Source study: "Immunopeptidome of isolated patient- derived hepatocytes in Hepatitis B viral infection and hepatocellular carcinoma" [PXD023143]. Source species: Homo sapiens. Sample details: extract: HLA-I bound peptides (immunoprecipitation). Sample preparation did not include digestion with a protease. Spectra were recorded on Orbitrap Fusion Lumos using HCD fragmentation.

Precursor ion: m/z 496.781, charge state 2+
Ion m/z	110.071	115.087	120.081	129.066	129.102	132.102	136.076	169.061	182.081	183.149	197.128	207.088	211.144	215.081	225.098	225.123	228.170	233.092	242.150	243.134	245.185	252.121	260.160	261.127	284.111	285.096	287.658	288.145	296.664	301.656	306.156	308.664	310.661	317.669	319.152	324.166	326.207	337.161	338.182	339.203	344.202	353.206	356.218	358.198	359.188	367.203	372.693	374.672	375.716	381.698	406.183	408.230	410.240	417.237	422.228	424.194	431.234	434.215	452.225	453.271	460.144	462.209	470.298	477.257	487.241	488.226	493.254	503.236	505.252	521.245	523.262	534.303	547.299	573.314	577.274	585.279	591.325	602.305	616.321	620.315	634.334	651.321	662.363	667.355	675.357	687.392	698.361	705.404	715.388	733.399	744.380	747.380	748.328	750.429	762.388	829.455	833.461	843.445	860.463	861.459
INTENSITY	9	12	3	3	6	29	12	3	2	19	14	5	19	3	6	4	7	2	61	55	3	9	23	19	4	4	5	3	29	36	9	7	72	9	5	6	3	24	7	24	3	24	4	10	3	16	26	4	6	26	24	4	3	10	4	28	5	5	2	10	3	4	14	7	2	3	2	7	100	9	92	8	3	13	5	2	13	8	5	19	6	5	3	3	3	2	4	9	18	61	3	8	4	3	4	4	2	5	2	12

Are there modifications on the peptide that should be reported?
The answer is no.

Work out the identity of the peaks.
132.102: y1, 260.160: y2, 470.298: y4, 337.161: b3, 424.194: b4, 523.262: b5, 620.315: b6, 310.661: b6 2+, 733.399: b7, 367.203: b7 2+, 861.459: b8, 431.234: b8 2+, 242.150: y2-H2O, 243.134: y2-NH3, 356.218: y3-NH3, 453.271: y4-NH3, 319.152: b3-H2O, 406.183: b4-H2O, 505.252: b5-H2O, 602.305: b6-H2O, 301.656: b6-H2O 2+, 715.388: b7-H2O, 358.198: b7-H2O 2+, 843.445: b8-H2O, 422.228: b8-H2O 2+, 705.404: a7, 833.461: a8, 183.149: internal-PL-CO, 197.128: internal-VP, 207.088: internal-HS-H2O, 211.144: internal-PL, 225.098: internal-HS, 306.156: internal-HSV-H2O, 324.166: internal-HSV, 339.203: internal-PLQ, 452.225: internal-QHSV, 110.071: immonium H

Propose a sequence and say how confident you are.
AQHSVPLQL (confidence 99%)